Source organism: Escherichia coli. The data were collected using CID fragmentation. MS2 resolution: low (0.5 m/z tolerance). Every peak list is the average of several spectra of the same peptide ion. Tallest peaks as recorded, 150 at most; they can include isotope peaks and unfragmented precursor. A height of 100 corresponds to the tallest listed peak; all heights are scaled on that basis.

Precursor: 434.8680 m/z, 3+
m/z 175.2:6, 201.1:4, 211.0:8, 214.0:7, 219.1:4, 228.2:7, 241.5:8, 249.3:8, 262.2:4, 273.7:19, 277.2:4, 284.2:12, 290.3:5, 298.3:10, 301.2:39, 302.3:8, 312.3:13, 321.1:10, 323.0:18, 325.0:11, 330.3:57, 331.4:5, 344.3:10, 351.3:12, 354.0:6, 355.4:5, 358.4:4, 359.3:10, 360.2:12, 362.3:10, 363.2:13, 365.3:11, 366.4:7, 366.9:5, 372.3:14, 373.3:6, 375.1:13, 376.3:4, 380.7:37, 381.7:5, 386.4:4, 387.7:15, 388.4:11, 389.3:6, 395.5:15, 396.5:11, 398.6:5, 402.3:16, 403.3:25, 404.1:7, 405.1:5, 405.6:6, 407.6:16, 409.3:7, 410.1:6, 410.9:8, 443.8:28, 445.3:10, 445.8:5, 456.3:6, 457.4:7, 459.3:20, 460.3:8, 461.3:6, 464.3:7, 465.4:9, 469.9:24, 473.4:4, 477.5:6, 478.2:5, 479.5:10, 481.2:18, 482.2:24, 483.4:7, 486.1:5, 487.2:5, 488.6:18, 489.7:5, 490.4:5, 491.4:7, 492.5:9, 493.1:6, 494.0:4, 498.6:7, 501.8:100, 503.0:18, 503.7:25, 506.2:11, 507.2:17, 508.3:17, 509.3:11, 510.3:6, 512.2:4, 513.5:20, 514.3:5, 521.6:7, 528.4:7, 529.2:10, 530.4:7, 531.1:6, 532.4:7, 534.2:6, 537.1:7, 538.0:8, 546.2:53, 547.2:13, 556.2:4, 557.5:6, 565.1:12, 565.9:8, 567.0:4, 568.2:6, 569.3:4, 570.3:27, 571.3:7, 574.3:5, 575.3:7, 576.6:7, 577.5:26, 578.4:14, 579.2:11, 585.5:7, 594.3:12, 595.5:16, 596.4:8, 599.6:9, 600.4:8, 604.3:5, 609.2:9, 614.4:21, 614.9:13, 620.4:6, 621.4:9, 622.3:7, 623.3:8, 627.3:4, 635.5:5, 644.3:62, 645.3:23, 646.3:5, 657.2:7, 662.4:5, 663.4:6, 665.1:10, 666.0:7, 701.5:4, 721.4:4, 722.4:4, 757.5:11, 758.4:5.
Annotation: y1 +R = 175.2; y2 +H = 312.3; y3 +M(+15.99) = 459.3; y4 +S = 546.2; y5²⁺ +I = 330.3; y6²⁺ +D = 387.7; y7²⁺ +D = 445.3; y8²⁺ +L = 501.8; y9²⁺ +H = 570.3; y9³⁺ = 380.7; b2 +YH = 301.2; b5 +LDD = 644.3; y3 iso1 = 460.3; y4 iso1 = 547.2; b5 iso1 = 645.3
Putative IDs:
1. YHLDDISM(+15.99)HR 0.99
Elemental formula: C55H83N17O18S | Share of listed intensity explained: 28% | Taxon: Escherichia coli | Order taken from the database: none